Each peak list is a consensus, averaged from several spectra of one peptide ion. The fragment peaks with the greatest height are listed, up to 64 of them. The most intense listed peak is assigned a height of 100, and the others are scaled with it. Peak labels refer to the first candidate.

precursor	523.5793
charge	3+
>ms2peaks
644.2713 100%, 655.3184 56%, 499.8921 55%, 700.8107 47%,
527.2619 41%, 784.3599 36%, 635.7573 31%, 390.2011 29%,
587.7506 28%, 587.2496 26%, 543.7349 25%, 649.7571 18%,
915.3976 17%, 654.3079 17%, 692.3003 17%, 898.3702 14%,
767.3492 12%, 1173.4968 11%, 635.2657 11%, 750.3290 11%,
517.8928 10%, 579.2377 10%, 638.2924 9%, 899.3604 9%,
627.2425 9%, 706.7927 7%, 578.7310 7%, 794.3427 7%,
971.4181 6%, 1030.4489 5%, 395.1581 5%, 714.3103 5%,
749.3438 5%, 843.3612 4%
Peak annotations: y3 = 390.2011; y4 = 527.2619; y5 = 655.3184; y6 = 784.3599; y7 = 915.3976; y9^2 = 543.7349; y10 = 1173.4968; y10^2 = 587.2496; y11^2 = 644.2713; y12^2 = 700.8107; y13^2 = 749.3438; y13^3 = 499.8921; b7 = 654.3079; y5-NH3 = 638.2924; y7-NH3 = 898.3702; y10-NH3^2 = 578.7310; y11-H2O^2 = 635.2657; y11-NH3^2 = 635.7573; y12-NH3^2 = 692.3003; precursor-NH3^3 = 517.8928; int(EQH) = 395.1581; y10-NH3^2+i = 579.2377; y10^2+i = 587.7506; y7-NH3+i = 899.3604
Suggested sequence: APINSGNMEQHSQR
Probability: 99%
Not ruled out: none in contention
Bonds covered: 10 of 13

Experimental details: In terms of species, the sample is from Zea mays. Ions fragmented via CID.